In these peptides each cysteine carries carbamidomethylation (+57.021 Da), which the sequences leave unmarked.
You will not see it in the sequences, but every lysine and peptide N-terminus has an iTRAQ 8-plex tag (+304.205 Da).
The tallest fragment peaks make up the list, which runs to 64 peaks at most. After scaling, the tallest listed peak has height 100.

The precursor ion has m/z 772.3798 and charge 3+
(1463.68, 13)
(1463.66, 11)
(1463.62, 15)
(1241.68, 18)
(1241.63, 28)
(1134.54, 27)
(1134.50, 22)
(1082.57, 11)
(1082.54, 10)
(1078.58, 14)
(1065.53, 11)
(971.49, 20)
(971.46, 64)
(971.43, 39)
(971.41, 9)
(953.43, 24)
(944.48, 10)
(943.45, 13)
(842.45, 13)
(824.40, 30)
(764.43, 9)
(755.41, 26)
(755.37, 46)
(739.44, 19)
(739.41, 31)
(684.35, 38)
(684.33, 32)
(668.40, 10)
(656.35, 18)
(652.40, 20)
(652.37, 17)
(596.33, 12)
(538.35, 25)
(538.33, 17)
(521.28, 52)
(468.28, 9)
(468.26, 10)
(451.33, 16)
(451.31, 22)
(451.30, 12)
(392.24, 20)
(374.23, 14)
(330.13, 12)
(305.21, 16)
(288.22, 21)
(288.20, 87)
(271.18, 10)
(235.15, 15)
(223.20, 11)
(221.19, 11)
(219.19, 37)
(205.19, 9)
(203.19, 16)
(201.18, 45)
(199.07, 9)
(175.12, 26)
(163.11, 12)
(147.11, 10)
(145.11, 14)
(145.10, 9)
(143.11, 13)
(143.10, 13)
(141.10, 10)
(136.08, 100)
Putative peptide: SEYASEYVDDLSNSK (0.99)
Explained intensity: 37% | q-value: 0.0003 | Observed mass: 2314.118 Da
Peaks accounted for:
136.08  imm(Y)
971.46  b6
521.28  b2
684.35  b3
739.41  y4
824.40  b5-H2O
1134.54  b7
538.35  y2
953.43  b6-H2O
451.31  y1
652.40  y3
392.24  b1
656.35  a3
330.13  int. VDD
1082.57  y7
1463.66  b10
1065.53  y7-NH3

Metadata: The sample under study is from Arachis hypogaea. Sample details: run type: fraction series; material: shell; extract: high-pH reversed-phase peptide fraction; itraq channels: mixed treatment conditions. The digesting enzyme was trypsin. Data were collected on TripleTOF 5600.